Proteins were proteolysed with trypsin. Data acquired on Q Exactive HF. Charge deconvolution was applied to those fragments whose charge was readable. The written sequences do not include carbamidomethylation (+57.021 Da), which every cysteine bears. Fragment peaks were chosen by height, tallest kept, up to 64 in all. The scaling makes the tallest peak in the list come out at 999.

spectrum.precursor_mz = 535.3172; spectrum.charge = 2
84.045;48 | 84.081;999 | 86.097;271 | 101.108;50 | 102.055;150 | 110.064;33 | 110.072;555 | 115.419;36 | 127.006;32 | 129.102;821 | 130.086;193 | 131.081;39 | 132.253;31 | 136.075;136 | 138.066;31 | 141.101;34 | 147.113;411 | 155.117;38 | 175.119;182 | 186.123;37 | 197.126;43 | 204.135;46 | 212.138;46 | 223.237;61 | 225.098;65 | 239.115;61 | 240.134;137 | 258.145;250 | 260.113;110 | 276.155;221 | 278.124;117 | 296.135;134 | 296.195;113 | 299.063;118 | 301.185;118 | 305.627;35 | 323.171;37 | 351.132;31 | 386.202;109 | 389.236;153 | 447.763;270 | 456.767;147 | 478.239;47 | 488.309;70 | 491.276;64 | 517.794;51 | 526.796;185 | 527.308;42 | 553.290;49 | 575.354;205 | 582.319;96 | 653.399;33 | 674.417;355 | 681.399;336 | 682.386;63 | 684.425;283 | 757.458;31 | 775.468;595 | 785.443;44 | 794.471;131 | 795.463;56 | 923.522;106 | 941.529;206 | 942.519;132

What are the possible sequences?
1) KGAEPVVIEK, probability 99%

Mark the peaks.
imm(K-NH3) 84.081; y1-H2O 129.102; y1 147.113; b7 681.399; y6 684.425; imm(L/I) 86.097; y2-H2O 258.145; y2 276.155; y9 941.529; y1-NH3 130.086; parent-NH3++ 526.796; y3 389.236; imm(E) 102.055; b3-NH3 240.134; b8 794.471; PVV internal 296.195; b4 386.202; b9 923.522; b6 582.319; y4 488.309; y7-H2O 795.463; a1 101.108; imm(E-H2O) 84.045; b2 186.123; a7 653.399